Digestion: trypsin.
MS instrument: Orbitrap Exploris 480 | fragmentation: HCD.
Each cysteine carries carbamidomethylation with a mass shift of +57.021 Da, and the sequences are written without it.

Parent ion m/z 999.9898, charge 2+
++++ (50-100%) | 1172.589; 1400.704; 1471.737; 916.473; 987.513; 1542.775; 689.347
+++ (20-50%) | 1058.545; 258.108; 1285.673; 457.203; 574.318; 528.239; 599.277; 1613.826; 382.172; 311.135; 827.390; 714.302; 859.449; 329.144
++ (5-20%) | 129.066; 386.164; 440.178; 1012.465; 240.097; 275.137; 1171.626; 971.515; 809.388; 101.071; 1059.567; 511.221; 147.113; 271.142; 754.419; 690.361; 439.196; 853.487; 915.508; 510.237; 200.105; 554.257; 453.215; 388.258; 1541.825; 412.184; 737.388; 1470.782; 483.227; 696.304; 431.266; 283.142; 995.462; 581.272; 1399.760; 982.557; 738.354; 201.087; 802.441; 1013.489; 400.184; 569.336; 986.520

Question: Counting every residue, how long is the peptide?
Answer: The peptide is 21 residues long.

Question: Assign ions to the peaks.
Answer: 101.071 -> a2, 129.066 -> b2, 147.113 -> y1, 200.105 -> int QA, 201.087 -> int AE, 240.097 -> b3-18, 258.108 -> b3, 271.142 -> int QAA, 311.135 -> int AEQ-18, 329.144 -> int AEQ, 386.164 -> b4, 388.258 -> y3, 400.184 -> int AEQA, 439.196 -> b5-18, 440.178 -> b5-17, 457.203 -> b5, 510.237 -> b6-18, 511.221 -> b6-17, 528.239 -> b6, 574.318 -> y5, 581.272 -> b7-18, 599.277 -> b7, 689.347 -> y6, 696.304 -> b8-18, 714.302 -> b8, 802.441 -> y7, 809.388 -> b9-18, 827.390 -> b9, 859.449 -> y8, 916.473 -> y9, 987.513 -> y10, 1012.465 -> b11, 1058.545 -> y11, 1172.589 -> y12, 1285.673 -> y13, 1400.704 -> y14, 1471.737 -> y15, 1542.775 -> y16, 1613.826 -> y17

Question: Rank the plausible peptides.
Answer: GAEQAAADINAAGGIN[Deamidated]GEQIK (secure, 99%)

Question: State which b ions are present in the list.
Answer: b2, b3, b4, b5, b6, b7, b8, b9 and b11.